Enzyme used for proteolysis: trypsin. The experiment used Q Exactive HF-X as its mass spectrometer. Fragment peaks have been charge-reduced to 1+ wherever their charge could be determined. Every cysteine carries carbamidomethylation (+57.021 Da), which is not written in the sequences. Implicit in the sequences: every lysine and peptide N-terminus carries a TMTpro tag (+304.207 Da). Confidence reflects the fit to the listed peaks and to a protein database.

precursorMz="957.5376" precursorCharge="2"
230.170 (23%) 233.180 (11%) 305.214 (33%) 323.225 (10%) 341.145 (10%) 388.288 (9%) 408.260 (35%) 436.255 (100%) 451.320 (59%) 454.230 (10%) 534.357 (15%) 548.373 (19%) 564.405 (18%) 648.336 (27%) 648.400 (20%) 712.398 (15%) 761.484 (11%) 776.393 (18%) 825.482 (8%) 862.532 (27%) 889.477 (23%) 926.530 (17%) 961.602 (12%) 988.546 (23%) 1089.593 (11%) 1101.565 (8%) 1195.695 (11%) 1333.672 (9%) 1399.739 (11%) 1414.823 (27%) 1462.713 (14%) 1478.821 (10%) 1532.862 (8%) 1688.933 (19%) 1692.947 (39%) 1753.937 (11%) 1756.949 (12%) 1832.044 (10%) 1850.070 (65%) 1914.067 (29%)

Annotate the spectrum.
305.214 -> intact tag, 341.145 -> internal PDQ, 408.260 -> a(1)+, 436.255 -> b(1)+, 451.320 -> y(1)+, 454.230 -> internal PDQL, 534.357 -> y(2)-CH4SO+, 648.336 -> b(3)+, 648.400 -> y(3)-CH4SO+, 712.398 -> y(3)+, 761.484 -> y(4)-CH4SO+, 776.393 -> b(4)+, 825.482 -> y(4)+, 862.532 -> y(5)-CH4SO+, 889.477 -> b(5)+, 926.530 -> y(5)+, 961.602 -> y(6)-CH4SO+, 988.546 -> b(6)+, 1089.593 -> b(7)+, 1414.823 -> y(10)-CH4SO+, 1478.821 -> y(10)+, 1914.067 -> precursor+

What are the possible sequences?
- MPDQLVTLNM[Oxidation]K	99%

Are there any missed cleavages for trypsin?
The peptide contains none.

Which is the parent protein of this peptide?
LOW QUALITY PROTEIN: transmembrane emp24 domain-containing protein 10 (TMED10, A0A9F2RFI4), residues 125 to 135.

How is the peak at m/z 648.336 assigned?
m/z 648.336 is due to b(3)+, that is, the first 3 residues (MPD), charge 1+.

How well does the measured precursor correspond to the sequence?
Expected m/z 957.5378; deviation -0.3 ppm.